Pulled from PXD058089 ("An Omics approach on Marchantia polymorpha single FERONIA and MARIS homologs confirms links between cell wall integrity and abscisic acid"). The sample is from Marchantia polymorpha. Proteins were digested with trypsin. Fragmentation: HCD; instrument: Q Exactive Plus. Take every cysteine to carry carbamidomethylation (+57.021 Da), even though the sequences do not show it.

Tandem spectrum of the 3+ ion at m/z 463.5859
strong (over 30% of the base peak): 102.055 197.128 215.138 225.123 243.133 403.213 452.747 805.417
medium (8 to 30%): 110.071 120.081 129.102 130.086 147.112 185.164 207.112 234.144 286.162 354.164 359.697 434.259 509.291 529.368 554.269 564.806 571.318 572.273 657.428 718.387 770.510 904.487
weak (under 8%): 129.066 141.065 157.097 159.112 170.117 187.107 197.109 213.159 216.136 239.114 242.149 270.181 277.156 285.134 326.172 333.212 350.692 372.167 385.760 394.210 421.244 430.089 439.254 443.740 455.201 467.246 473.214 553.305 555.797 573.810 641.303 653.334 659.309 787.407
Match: ELELVSFHTVSK (99%)
Modifications: none | Elemental formula: C63H101N15O20 | Calculated monoisotopic mass: 1387.7347 Da | Precursor mass error: +0.8 ppm | Matched intensity: 75% | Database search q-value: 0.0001 | Precursor neutral mass: 1387.736 Da | Order not fixed by the main ion series: E1-L2
Identified fragments: a2 215.138 | y7++ 403.213 | y7 805.417 | a1 102.055 | b2-H2O 225.123 | y8++ 452.747 | b2 243.133 | y1-H2O 129.102 | y5 571.318 | internal LV-CO 185.164 | b3-H2O 354.164 | y5++ 286.162 | y2 234.144 | y4 434.259 | y10-H2O++ 564.806 | y6 718.387 | y1 147.112 | y8 904.487 | y6++ 359.697 | immonium H 110.071 | immonium F 120.081 | y1-NH3 130.086 | y9++ 509.291 | y7-H2O++ 394.210 | y7-H2O 787.407 | internal LV 213.159 | internal SFH 372.167 | internal VS 187.107 | y5-H2O 553.305 | internal VS-CO 159.112 | b4-H2O 467.246 | internal SFHT 473.214 | y8-H2O++ 443.740 | y3 333.212 | internal FH 285.134 | y10++ 573.810 | internal HT 239.114 | y6-H2O++ 350.692 | y2-H2O 216.136 | y5-H2O++ 277.156
Probable second peptide in the scan: GVLQVVAIK, 2+, precursor 463.81. Ions: b2 157.097 | b3 270.181 | y5 529.368 | y6 657.428 | y7 770.510